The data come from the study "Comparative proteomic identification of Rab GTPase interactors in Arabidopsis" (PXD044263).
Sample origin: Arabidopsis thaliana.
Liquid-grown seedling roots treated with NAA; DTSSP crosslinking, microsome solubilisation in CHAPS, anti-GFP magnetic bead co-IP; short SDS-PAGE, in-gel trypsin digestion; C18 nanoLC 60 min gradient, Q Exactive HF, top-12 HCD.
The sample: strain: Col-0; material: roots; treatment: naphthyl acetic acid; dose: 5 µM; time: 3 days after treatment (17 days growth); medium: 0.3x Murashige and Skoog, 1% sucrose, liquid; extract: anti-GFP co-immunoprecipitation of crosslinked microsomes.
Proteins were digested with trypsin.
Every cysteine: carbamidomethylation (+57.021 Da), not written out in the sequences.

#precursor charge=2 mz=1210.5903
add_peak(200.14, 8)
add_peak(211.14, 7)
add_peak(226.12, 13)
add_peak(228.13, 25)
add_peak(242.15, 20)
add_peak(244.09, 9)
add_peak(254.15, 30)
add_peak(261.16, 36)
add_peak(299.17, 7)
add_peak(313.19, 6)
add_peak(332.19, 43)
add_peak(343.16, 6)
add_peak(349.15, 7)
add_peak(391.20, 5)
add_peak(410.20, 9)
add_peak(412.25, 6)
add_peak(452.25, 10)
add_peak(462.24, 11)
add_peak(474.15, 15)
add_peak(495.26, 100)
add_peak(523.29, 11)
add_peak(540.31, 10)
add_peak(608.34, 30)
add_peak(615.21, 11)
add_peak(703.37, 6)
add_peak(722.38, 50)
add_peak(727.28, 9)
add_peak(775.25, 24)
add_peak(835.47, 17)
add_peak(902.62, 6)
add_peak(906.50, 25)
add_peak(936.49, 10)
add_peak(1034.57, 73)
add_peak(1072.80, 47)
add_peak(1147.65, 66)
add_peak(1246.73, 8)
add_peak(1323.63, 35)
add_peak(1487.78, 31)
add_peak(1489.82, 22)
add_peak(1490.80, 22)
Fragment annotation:
m/z 261.16: y2
m/z 332.19: y3
m/z 495.26: y4
m/z 608.34: y5
m/z 722.38: y6
m/z 835.47: y7
m/z 906.50: y8
m/z 1034.57: y10
m/z 1147.65: y11
m/z 254.15: b3-18
m/z 200.14: QV-28 internal
m/z 228.13: QV internal
m/z 242.15: IQ internal
m/z 244.09: QD internal
m/z 299.17: AIN internal
m/z 343.16: DQV internal
m/z 349.15: YAN internal
m/z 391.20: NIY internal
m/z 462.24: NIYA internal
m/z 474.15: QDDD internal
ID: GTIQDDDWDQVLGAAINIYANK
Chance of being right: 0.99
Not ruled out: none in contention
PTMs: none; Formula: C106H162N28O37; Precursor error: +0.2 ppm; Matched intensity: 66%; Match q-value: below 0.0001; Order not fixed by the main ion series: G1-V11, G13-A14, N21-K22